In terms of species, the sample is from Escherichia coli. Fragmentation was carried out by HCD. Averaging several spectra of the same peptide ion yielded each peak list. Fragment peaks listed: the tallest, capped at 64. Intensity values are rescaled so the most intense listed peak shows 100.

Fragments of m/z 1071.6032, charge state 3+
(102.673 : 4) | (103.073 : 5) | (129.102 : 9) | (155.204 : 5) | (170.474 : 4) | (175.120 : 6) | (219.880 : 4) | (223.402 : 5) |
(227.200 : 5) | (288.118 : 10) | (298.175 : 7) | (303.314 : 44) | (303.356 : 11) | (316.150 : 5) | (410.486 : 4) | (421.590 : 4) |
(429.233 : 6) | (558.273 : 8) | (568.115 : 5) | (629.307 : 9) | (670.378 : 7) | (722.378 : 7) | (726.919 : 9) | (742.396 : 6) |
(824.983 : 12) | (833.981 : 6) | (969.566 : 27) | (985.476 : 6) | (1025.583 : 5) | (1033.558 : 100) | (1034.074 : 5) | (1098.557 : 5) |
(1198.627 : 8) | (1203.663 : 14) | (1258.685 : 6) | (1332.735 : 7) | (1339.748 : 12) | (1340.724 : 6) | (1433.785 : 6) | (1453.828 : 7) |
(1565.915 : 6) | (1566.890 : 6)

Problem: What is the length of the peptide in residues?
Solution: The peptide is 30 residues long.

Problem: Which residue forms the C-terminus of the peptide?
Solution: Lysine, symbol K.

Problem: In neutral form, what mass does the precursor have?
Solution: That works out to 3211.788 Da: (m/z − 1.00728) × 3.

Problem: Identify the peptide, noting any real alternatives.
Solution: DSILEAIDAGIKLIITITEGIPTLDM(ox)LTVK 0.99

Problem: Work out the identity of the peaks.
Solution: y1-H2O = 129.102, int(TEG) = 288.118, b3 = 316.150, b4 = 429.233, b5 = 558.273, b6 = 629.307, b13²⁺ = 670.378, y6 = 722.378, b14²⁺ = 726.919, b7 = 742.396, b16-H2O²⁺ = 824.983, b16²⁺ = 833.981, y9-CH4SO = 969.566, b10 = 985.476, b20-NH3²⁺ = 1025.583, y9 = 1033.558, b20²⁺ = 1034.074, b11 = 1098.557, y11 = 1203.663, b13 = 1339.748, b15 = 1565.915

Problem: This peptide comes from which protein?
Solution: Succinate--CoA ligase [ADP-forming] subunit alpha (sucD, P0AGE9), residues 80 to 109.